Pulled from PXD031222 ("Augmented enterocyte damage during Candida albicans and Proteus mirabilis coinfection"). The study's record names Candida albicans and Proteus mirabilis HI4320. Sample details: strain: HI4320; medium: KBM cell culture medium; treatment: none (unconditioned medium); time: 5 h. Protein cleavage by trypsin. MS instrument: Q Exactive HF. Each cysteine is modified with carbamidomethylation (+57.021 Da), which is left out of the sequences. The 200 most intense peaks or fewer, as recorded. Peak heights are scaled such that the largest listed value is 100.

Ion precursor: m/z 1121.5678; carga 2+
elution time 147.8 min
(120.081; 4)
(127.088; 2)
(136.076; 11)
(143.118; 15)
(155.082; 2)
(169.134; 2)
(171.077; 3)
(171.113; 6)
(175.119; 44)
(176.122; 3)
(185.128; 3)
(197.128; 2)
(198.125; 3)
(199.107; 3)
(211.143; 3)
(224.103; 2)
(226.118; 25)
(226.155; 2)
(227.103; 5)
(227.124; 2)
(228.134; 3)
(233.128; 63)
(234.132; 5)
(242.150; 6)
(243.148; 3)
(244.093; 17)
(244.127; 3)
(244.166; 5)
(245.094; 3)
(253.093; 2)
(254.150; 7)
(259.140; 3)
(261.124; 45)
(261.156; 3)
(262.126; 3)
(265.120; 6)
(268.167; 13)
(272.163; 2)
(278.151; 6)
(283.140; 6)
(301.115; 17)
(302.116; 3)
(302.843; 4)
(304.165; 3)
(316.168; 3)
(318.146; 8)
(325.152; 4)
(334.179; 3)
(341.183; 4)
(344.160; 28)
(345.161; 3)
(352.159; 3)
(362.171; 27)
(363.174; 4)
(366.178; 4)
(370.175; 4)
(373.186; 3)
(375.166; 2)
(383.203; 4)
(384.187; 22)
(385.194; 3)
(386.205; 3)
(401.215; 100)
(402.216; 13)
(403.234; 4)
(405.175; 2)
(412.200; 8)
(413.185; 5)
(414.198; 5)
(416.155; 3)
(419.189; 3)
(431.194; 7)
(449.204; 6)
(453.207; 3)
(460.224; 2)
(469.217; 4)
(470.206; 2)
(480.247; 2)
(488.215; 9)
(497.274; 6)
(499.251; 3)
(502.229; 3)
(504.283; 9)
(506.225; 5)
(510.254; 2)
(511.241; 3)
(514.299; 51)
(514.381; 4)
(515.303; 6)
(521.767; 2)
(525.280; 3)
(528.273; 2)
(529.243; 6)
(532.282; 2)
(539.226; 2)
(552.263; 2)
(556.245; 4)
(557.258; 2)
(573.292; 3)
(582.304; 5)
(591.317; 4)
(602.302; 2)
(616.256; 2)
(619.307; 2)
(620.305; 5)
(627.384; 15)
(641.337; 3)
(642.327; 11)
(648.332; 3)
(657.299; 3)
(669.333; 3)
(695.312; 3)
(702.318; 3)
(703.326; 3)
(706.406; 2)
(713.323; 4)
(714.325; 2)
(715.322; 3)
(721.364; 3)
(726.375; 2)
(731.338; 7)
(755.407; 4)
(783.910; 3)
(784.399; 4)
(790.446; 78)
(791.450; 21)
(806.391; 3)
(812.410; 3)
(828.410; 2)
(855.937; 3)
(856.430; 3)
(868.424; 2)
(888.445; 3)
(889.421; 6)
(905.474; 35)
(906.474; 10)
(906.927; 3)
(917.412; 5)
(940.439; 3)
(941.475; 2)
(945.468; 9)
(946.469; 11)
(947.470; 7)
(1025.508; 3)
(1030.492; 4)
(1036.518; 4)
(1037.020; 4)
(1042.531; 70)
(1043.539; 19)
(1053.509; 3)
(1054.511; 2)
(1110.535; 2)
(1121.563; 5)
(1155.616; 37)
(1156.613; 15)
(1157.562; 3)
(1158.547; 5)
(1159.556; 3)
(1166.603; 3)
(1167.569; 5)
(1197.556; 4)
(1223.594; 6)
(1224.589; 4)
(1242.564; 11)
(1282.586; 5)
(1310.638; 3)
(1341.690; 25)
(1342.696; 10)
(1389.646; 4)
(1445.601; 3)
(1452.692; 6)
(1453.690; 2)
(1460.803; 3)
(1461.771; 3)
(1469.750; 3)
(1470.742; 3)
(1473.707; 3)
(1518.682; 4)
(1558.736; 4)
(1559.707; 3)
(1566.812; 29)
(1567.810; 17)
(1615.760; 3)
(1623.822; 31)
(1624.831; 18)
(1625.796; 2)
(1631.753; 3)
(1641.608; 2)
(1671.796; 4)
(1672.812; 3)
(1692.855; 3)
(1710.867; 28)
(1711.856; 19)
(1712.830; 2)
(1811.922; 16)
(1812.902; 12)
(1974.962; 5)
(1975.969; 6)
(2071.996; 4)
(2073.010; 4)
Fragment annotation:
| m/z | ion |
|---|---|
| 175.119 | y1 +R |
| 304.165 | y2 +E |
| 401.215 | y3 +P |
| 514.299 | y4 +L |
| 627.384 | y5 +I |
| 790.446 | y6 +Y |
| 905.474 | y7 +D |
| 1042.531 | y8 +H |
| 1155.616 | y9 +L |
| 1341.690 | y10 +W |
| 1469.750 | y11 +Q |
| 1566.812 | y12 +P |
| 783.910 | y12²⁺ |
| 1623.822 | y13 +G |
| 812.410 | y13²⁺ |
| 1710.867 | y14 +S |
| 855.937 | y14²⁺ |
| 1811.922 | y15 +T |
| 1974.962 | y16 +Y |
| 2071.996 | y17 +P |
| 1036.518 | y17²⁺ |
| 171.113 | b2 +GL |
| 268.167 | b3 +P |
| 532.282 | b5 +YT |
| 619.307 | b6 +S |
| 669.333 | b12²⁺ |
| 1452.692 | b13 +D |
| 1615.760 | b14 +Y |
| 383.203 | y3-H2O |
| 384.187 | y3-NH3 |
| 497.274 | y4-NH3 |
| 888.445 | y7-NH3 |
| 1025.508 | y8-NH3 |
| 726.375 | y11-H2O²⁺ |
| 1692.855 | y14-H2O |
| 143.118 | a2 |
| 504.283 | a5 |
| 591.317 | a6 |
| 1121.563 | prec²⁺ |
| 127.088 | GP-CO internal |
| 155.082 | GP internal |
| 198.125 | PQ-CO internal |
| 199.107 | PE-CO internal |
| 211.143 | LP internal |
| 226.118 | PQ internal |
| 227.103 | PE internal |
| 233.128 | PY-CO internal |
| 253.093 | HD internal |
| 261.124 | PY internal |
| 265.120 | YT internal |
| 283.140 | GPQ internal |
| 344.160 | PYT-H2O internal |
| 362.171 | PYT internal |
| 366.178 | LHD internal |
| 370.175 | SGPQ internal |
| 412.200 | PQW internal |
| 416.155 | HDY internal |
| 449.204 | PYTS internal |
| 469.217 | GPQW internal |
| 506.225 | PYTSG internal |
| 525.280 | PQWL internal |
| 529.243 | LHDY internal |
| 136.076 | Imm-Y |
| 176.122 | y1 M+1 |
| 227.124 | PQ internal M+1 |
| 234.132 | PY-CO internal M+1 |
| 262.126 | PY internal M+1 |
| 345.161 | PYT-H2O internal M+1 |
| 363.174 | PYT internal M+1 |
| 385.194 | y3-NH3 M+1 |
| 402.216 | y3 M+1 |
| 515.303 | y4 M+1 |
| 791.450 | y6 M+1 |
| 906.474 | y7 M+1 |
| 1037.020 | y17²⁺ M+1 |
| 1043.539 | y8 M+1 |
| 1156.613 | y9 M+1 |
| 1342.696 | y10 M+1 |
| 1453.690 | b13 M+1 |
| 1470.742 | y11 M+1 |
| 1567.810 | y12 M+1 |
| 1624.831 | y13 M+1 |
| 1975.969 | y16 M+1 |
| 2073.010 | y17 M+1 |
Peptide: GLPYTSGPQWLHDYILPER (0.99)
Modifications: none | Precursor mass error: -0.4 ppm | Protein's organism: Proteus mirabilis | Observed mass: 2241.121 Da | Order not fixed by the main ion series: G1-L2